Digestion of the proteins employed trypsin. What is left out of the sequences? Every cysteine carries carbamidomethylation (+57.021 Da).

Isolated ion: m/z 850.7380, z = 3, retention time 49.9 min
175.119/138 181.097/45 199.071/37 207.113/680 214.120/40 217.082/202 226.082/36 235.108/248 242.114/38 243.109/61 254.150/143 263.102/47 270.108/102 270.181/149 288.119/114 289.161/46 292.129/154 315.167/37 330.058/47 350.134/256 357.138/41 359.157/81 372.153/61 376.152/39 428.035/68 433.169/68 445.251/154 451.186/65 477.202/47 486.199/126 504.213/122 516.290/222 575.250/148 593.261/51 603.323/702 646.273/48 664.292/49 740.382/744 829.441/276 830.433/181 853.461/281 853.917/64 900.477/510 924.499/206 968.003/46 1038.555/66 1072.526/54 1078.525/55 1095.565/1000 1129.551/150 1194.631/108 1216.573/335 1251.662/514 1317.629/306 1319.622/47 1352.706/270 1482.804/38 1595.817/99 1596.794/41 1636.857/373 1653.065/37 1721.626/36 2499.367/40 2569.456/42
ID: SFDTAAAYQNETGVGNALHSAGVNR, 99%
Mods: none
Molecular formula: C107H164N34O39
Error: +1.0 ppm
Matched intensity: 69%
Bond coverage: 19 of 24
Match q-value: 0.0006
Precursor neutral mass: 2549.192 Da
Residues whose order the peaks leave open: S1-F2, Y8-Q9, N10-E11, G22-V23
Ions assigned: 175.119 is y1, 289.161 is y2, 445.251 is y4, 516.290 is y5, 603.323 is y6, 740.382 is y7, 853.461 is y8, 924.499 is y9, 1038.555 is y10, 1095.565 is y11, 1194.631 is y12, 1251.662 is y13, 1352.706 is y14, 1595.817 is y16, 235.108 is b2, 350.134 is b3, 451.186 is b4, 593.261 is b6, 664.292 is b7, 1078.525 is y11-17, 853.917 is y17-17^2+, 433.169 is b4-18, 504.213 is b5-18, 575.250 is b6-18, 646.273 is b7-18, 207.113 is a2, 199.071 is int DT-18, 214.120 is int VN, 217.082 is int DT, 243.109 is int QN, 263.102 is int FD, 270.108 is int DTA-18, 288.119 is int DTA, 292.129 is int YQ, 315.167 is int TAAA, 359.157 is int DTAA, 372.153 is int QNE